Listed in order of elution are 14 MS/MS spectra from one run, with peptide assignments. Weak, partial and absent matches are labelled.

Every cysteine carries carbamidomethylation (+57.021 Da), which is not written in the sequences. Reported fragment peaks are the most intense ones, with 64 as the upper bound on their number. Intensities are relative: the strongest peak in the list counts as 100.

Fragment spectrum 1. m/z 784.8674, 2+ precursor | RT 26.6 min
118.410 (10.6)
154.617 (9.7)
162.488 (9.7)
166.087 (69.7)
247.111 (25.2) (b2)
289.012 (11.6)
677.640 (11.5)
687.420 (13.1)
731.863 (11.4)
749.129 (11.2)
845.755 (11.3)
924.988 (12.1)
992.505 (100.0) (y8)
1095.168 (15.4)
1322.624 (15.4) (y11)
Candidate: VM[Oxidation]TNDPTYDQQLK
Assignment confidence: uncertain
Precursor neutral mass: 1567.720 Da

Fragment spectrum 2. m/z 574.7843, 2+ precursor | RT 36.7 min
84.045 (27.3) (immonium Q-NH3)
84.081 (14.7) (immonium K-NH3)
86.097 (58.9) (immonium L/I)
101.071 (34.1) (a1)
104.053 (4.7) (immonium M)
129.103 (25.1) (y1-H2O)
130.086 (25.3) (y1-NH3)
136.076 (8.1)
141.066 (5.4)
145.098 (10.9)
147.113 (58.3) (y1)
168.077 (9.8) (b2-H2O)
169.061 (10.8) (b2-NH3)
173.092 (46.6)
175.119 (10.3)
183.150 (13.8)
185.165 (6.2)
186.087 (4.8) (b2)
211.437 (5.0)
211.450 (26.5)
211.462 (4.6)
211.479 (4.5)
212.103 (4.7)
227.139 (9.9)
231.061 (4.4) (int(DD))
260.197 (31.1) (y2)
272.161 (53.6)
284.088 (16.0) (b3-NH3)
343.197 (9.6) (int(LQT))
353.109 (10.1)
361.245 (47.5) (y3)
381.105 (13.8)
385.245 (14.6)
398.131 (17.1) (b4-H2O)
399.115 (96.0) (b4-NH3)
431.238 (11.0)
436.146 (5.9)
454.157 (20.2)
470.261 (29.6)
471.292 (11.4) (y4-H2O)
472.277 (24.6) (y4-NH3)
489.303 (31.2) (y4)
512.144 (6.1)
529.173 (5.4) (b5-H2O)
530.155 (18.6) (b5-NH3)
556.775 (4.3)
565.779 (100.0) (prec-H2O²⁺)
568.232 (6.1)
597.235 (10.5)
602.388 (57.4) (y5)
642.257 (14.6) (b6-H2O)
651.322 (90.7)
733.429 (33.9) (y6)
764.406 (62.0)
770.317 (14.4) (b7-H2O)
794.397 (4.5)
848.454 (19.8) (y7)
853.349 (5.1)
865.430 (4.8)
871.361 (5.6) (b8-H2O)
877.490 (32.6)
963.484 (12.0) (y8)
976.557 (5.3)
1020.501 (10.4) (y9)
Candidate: QGDDMLQTLK
Assignment confidence: secure
Modifications: none | Molecular formula: C47H81N13O18S | Precursor error: -0.2 ppm | Precursor neutral mass: 1147.554 Da | Residues whose order the peaks leave open: none

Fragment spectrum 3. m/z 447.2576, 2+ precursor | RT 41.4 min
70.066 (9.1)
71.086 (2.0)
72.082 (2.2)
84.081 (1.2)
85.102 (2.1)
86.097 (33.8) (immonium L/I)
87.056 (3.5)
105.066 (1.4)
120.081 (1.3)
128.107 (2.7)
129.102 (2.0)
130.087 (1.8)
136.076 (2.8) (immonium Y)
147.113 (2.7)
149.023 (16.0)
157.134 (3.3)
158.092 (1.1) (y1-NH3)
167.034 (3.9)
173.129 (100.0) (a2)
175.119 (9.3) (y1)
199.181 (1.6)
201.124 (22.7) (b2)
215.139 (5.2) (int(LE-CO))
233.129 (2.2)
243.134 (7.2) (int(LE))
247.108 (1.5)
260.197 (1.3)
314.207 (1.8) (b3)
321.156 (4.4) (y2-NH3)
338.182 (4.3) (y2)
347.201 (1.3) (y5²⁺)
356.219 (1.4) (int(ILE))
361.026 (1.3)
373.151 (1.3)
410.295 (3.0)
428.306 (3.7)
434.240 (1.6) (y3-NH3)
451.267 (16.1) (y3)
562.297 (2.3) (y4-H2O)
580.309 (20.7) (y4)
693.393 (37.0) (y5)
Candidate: SILEIYR
Assignment confidence: secure
Modifications: none | Molecular formula: C41H68N10O12 | Precursor error: -1.3 ppm | Precursor neutral mass: 892.501 Da | Residues whose order the peaks leave open: S1-I2

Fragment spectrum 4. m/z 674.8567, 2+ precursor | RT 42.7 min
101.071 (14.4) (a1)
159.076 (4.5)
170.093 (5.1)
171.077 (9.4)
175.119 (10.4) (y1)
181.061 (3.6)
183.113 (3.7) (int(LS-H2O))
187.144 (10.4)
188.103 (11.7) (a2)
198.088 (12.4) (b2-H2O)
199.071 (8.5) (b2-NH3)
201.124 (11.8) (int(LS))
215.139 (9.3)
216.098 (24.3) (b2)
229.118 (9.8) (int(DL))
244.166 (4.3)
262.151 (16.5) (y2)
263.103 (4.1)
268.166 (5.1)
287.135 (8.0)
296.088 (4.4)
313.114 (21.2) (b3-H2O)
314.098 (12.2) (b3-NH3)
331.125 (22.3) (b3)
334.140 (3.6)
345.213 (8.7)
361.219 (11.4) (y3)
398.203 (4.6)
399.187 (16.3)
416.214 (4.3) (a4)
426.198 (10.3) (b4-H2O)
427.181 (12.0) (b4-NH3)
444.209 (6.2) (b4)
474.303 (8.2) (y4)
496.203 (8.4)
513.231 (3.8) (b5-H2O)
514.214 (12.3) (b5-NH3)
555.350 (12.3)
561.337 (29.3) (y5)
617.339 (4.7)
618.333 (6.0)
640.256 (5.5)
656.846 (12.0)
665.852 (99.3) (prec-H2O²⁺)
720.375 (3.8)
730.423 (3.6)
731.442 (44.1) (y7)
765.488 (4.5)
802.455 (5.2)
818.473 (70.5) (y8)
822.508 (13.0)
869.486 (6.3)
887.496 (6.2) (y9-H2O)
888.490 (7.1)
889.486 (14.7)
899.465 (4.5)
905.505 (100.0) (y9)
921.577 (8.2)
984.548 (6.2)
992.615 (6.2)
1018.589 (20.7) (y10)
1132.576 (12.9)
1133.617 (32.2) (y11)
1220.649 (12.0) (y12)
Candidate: QSDLSSGLSLVSR
Assignment confidence: secure
Modifications: none | Molecular formula: C55H97N17O22 | Precursor error: -0.4 ppm | Precursor neutral mass: 1347.699 Da | Residues whose order the peaks leave open: G7-L8
Another precursor seems to contribute: TNAAAVGPIPLPTK (2+), giving 287.135: b3, 345.213: y3, 555.350: y5, 765.488: y7, 822.508: y8, 921.577: y9, 992.615: y10

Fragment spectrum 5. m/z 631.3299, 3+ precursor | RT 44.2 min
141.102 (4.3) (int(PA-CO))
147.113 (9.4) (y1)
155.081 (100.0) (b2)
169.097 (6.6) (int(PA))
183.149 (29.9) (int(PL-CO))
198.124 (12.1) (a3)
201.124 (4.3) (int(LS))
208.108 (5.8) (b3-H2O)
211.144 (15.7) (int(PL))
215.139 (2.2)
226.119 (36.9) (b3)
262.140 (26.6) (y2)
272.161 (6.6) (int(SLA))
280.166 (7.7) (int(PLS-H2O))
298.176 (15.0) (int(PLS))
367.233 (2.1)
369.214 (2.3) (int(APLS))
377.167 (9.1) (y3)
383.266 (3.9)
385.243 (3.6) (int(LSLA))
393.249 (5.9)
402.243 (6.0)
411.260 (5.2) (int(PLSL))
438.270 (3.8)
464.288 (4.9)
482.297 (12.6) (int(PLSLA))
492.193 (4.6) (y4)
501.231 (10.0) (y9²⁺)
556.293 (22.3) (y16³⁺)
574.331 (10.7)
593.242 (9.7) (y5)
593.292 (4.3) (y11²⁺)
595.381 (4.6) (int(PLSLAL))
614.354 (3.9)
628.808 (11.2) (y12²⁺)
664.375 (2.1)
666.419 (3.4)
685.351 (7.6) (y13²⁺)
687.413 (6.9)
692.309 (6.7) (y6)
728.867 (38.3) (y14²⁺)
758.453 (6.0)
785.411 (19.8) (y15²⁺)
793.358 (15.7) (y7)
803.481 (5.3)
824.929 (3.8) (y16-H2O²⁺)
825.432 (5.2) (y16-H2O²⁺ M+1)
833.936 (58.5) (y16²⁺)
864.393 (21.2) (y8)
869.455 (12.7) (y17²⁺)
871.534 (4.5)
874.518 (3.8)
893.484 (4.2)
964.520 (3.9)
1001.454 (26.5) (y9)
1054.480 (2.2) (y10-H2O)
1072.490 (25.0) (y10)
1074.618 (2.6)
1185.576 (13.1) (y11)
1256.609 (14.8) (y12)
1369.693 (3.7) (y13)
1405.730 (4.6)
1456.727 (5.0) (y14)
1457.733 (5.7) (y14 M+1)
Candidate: GPAPLSLALAHATVTDDDK
Assignment confidence: secure
Modifications: none | Molecular formula: C82H134N22O29 | Precursor error: -0.4 ppm | Precursor neutral mass: 1890.968 Da | Residues whose order the peaks leave open: G1-P2

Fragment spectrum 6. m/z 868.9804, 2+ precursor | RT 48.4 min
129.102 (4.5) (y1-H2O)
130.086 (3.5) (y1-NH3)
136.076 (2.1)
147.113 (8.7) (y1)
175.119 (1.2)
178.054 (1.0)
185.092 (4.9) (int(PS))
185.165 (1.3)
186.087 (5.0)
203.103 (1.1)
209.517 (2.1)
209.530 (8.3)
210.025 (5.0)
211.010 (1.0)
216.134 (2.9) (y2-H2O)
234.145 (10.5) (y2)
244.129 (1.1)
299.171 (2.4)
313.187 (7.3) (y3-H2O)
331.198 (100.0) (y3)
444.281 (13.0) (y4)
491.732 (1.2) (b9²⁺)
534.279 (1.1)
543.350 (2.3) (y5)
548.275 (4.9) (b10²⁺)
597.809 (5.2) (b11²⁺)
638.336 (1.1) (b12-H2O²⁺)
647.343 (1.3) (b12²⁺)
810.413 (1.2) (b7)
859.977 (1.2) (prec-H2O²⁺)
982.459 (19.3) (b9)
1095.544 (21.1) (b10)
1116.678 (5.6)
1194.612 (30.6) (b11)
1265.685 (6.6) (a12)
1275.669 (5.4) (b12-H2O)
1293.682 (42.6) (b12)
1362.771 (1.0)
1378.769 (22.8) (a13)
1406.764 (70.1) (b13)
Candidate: [Gln->pyro-Glu]-QNVTLRDGDIVVIPSK
Assignment confidence: secure
Modifications: cyclisation to pyroglutamate on the N-terminus | Molecular formula: C76H129N21O25 | Precursor error: -0.3 ppm | Precursor neutral mass: 1735.946 Da | Residues whose order the peaks leave open: Q1-D7, G8-D9

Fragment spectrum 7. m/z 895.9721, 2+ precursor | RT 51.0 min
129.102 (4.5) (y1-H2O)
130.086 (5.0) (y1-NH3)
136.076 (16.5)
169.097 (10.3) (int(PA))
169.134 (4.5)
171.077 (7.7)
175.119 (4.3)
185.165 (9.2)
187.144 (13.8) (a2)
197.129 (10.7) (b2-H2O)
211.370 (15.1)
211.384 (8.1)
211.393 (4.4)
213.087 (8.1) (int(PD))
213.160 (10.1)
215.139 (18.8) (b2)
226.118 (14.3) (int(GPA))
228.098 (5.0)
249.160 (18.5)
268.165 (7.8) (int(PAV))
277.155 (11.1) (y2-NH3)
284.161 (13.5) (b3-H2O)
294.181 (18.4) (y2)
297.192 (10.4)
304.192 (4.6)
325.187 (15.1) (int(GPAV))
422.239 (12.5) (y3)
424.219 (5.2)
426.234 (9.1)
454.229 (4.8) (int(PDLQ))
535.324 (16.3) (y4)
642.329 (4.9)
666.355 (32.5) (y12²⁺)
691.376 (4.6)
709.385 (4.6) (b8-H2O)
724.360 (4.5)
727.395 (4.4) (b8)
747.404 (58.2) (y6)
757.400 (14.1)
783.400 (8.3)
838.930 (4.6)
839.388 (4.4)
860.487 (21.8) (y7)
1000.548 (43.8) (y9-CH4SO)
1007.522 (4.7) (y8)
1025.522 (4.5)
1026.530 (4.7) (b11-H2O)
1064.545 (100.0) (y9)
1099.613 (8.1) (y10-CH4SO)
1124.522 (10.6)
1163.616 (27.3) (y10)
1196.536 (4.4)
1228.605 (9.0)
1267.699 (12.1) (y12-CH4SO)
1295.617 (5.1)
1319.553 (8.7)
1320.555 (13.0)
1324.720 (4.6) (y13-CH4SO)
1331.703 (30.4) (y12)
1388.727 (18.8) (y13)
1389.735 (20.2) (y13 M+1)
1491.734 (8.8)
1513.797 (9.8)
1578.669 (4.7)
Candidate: LTSTGPAVGM[Oxidation]LPDLQFK
Assignment confidence: secure
Modifications: oxidation on M10 | Molecular formula: C80H131N19O25S | Precursor error: +0.7 ppm | Precursor neutral mass: 1789.930 Da | Residues whose order the peaks leave open: L1-T2, S3-T4, P6-A7, P12-D13, F16-K17

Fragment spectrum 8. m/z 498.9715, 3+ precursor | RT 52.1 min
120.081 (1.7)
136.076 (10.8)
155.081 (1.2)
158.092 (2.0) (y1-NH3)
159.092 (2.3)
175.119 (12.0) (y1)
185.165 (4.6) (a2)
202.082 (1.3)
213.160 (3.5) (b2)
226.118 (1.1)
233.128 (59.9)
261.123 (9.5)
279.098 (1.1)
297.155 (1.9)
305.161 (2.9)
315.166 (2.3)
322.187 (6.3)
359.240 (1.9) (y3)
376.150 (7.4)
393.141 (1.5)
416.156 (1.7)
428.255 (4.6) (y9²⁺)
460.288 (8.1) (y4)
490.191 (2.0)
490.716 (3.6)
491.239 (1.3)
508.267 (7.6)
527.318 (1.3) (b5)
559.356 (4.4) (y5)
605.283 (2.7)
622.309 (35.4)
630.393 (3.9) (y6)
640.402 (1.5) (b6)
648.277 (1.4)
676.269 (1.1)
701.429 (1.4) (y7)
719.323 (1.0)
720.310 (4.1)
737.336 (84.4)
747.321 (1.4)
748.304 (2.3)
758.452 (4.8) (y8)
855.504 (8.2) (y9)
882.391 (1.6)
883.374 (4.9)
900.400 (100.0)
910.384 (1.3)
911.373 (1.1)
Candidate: VLLSNLPGAAVTAIR
Assignment confidence: probable
Modifications: none | Molecular formula: C67H119N19O19 | Precursor error: -0.2 ppm | Precursor neutral mass: 1493.893 Da | Residues whose order the peaks leave open: V1-L2, L3-N5, A13-I14

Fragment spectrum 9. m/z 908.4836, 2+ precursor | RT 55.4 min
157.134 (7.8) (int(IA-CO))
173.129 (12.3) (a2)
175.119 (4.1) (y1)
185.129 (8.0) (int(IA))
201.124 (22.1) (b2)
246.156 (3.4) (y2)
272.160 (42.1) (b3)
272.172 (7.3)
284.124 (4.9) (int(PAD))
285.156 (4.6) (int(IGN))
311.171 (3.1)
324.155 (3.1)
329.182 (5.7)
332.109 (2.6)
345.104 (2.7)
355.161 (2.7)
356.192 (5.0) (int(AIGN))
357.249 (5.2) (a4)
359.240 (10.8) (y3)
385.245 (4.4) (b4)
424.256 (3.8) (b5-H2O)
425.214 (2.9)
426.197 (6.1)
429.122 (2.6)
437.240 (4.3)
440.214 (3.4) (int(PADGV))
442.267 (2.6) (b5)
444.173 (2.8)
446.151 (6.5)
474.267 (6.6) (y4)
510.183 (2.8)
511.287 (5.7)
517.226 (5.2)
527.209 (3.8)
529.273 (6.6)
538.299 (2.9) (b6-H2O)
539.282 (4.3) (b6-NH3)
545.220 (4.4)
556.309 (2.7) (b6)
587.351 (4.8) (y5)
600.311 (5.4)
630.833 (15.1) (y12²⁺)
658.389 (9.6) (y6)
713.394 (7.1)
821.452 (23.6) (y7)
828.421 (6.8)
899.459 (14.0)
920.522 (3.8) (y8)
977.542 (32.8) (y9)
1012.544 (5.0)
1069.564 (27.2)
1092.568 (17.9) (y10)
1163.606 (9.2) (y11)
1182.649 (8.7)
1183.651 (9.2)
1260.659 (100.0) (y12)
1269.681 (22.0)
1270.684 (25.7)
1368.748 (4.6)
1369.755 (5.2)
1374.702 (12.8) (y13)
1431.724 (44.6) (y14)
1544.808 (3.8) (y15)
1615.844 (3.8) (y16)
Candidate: SIAIGNPADGVYALDIAR
Assignment confidence: secure
Modifications: none | Molecular formula: C80H130N22O26 | Precursor error: -0.0 ppm | Precursor neutral mass: 1814.953 Da | Residues whose order the peaks leave open: S1-I2

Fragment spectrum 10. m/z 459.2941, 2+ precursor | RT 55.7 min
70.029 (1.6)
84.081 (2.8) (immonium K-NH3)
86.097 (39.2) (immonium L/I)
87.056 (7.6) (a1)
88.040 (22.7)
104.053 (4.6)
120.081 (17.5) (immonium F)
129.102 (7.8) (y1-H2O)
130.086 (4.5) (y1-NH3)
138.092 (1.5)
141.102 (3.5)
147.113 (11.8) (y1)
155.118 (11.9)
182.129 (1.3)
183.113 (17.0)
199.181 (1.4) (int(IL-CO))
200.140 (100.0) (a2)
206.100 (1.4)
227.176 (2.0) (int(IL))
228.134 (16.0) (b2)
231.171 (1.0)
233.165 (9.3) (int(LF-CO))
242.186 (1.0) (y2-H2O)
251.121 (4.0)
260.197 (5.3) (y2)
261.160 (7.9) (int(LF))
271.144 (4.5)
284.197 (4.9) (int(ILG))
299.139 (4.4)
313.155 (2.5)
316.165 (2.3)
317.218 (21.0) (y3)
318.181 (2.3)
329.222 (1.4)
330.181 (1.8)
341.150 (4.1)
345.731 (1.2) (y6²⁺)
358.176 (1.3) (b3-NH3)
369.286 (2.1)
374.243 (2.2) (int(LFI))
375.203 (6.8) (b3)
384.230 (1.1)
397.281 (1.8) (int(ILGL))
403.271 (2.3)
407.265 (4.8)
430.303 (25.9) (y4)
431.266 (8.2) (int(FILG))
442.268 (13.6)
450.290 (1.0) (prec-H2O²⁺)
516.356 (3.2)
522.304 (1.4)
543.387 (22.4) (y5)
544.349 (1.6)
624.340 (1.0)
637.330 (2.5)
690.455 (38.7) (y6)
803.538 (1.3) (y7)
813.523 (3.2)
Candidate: NLFILGLK
Assignment confidence: secure
Modifications: none | Molecular formula: C45H76N10O10 | Precursor error: -1.0 ppm | Precursor neutral mass: 916.574 Da | Residues whose order the peaks leave open: none

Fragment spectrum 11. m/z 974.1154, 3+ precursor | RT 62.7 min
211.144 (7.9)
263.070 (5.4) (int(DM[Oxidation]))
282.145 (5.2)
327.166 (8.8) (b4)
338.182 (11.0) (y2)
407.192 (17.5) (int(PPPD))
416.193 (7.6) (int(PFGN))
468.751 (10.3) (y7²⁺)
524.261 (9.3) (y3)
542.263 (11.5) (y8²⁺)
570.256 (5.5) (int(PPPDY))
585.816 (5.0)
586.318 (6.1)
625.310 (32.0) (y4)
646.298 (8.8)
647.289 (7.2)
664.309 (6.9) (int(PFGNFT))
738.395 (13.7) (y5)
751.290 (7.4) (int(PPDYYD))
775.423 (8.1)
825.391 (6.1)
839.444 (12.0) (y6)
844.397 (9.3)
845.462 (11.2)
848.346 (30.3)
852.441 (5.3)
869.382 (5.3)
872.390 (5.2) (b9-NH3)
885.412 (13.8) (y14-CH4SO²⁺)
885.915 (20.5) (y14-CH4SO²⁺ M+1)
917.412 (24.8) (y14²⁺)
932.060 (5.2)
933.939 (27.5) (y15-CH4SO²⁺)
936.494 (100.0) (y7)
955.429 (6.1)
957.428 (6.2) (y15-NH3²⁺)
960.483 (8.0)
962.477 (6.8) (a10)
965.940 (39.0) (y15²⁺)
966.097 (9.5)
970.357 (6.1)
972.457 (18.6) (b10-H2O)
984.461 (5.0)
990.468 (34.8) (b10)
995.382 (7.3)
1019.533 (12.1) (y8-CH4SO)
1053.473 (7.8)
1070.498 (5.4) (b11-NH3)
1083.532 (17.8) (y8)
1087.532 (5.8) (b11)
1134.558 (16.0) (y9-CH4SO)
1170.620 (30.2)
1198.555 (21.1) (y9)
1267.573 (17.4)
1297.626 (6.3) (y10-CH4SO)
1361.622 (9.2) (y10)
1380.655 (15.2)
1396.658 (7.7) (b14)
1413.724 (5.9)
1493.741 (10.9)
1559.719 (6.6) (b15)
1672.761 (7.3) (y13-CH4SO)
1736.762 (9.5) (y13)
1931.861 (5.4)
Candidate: GAPTPFGNFTPPPDYYDM[Oxidation]PTITWYR
Assignment confidence: secure
Modifications: oxidation on M18 | Molecular formula: C138H186N30O39S | Precursor error: +1.0 ppm | Precursor neutral mass: 2919.324 Da | Residues whose order the peaks leave open: G1-T4, P5-T10, P13-D14, Y24-R25

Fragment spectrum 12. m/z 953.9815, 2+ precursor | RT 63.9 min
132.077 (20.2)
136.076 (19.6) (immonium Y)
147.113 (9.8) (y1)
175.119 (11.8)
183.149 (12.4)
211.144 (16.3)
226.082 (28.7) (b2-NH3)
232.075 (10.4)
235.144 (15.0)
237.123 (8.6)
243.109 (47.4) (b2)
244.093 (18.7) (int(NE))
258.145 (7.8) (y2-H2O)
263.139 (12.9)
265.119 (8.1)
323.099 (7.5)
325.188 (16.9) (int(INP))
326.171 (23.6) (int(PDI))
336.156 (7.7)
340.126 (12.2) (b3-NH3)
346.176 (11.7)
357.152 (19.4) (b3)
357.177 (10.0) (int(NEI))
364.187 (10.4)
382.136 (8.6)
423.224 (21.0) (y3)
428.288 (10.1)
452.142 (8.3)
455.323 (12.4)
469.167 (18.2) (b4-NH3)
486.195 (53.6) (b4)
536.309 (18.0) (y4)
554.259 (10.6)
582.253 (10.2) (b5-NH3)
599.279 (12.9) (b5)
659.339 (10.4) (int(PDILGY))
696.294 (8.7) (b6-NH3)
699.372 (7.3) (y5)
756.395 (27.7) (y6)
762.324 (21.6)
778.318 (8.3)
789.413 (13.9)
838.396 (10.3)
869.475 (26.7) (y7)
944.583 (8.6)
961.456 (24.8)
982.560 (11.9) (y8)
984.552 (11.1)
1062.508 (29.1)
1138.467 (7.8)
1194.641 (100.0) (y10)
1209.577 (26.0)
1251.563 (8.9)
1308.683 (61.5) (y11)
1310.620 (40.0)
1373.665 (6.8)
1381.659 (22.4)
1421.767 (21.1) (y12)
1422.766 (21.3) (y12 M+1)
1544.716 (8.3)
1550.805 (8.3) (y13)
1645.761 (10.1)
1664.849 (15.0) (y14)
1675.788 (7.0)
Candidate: NQNEINPDILGYIFEK
Assignment confidence: secure
Modifications: none | Molecular formula: C86H131N21O28 | Precursor error: +0.6 ppm | Precursor neutral mass: 1905.948 Da | Residues whose order the peaks leave open: N1-Q2, P7-D8, F14-E15

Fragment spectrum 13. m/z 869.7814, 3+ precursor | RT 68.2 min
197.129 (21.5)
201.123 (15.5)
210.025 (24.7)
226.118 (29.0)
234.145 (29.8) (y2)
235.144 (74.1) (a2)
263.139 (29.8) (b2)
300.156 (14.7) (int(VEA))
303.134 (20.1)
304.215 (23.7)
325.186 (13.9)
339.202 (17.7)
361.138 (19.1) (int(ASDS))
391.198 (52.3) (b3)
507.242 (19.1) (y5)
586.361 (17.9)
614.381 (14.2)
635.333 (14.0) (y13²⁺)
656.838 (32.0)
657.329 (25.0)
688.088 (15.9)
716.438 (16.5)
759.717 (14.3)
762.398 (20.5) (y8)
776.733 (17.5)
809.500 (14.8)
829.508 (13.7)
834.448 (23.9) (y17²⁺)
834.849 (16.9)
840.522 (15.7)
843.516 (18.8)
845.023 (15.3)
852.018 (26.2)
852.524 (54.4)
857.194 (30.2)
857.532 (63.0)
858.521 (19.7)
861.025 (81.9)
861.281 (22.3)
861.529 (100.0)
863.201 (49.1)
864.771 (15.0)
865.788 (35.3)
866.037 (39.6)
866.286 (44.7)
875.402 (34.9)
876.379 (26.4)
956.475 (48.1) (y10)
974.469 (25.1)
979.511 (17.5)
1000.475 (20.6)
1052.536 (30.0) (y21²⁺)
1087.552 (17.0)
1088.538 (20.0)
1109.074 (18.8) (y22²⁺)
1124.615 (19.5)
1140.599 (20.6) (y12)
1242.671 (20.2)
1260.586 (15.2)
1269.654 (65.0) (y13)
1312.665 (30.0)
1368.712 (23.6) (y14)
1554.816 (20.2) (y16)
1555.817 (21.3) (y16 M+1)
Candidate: YVQLSDAYLSVVEALGHAAIASDSK
Assignment confidence: secure
Modifications: none | Molecular formula: C116H183N29O39 | Precursor error: -0.2 ppm | Precursor neutral mass: 2606.322 Da | Residues whose order the peaks leave open: Y1-V2, S5-Y8, S10-V11, A14-L15, G16-H17, A18-I20, A21-D23, S24-K25

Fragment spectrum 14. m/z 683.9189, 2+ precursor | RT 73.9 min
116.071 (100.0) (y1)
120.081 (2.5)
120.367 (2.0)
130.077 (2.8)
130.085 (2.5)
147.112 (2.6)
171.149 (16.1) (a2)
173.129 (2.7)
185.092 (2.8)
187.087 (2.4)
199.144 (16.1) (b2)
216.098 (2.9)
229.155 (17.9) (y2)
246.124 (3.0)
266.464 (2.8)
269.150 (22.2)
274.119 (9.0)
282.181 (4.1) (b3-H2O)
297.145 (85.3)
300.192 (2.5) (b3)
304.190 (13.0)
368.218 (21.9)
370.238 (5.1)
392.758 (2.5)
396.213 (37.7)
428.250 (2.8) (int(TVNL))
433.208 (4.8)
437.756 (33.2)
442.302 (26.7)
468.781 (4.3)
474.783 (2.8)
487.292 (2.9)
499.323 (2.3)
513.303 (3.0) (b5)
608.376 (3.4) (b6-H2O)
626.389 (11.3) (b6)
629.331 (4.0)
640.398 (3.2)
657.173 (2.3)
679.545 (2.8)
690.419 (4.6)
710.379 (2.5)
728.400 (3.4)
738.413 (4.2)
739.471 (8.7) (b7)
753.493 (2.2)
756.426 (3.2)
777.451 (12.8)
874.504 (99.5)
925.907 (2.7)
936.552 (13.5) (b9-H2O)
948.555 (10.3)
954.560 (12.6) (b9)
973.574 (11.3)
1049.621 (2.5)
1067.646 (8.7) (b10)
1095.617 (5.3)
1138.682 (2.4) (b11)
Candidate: VVTVNLISQLALP
Assignment confidence: secure
Modifications: none | Molecular formula: C63H111N15O18 | Precursor error: +0.1 ppm | Precursor neutral mass: 1365.823 Da | Residues whose order the peaks leave open: V4-N5, S8-Q9

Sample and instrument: Biological source: Synechocystis sp. PCC 6803 substr. GT-I. The study asks why oscillating transcription under day-night cycles does not translate into oscillating protein levels in cyanobacteria. Synechocystis sp. PCC 6803 was grown in a turbidostat photobioreactor under an artificial sinusoidal day-night light regime and sampled at five diurnal time points in duplicate. The runs are the shotgun proteomics layer of a transcriptome, translatome and proteome comparison. Experimental condition: strain: PCC 6803 substrain GT-I; material: cells; medium: BG-11; setting: turbidostat photobioreactor, artificial day-night light regime, 7% CO2. Proteolysis: trypsin. Instrument and fragmentation method: Q Exactive HF, HCD.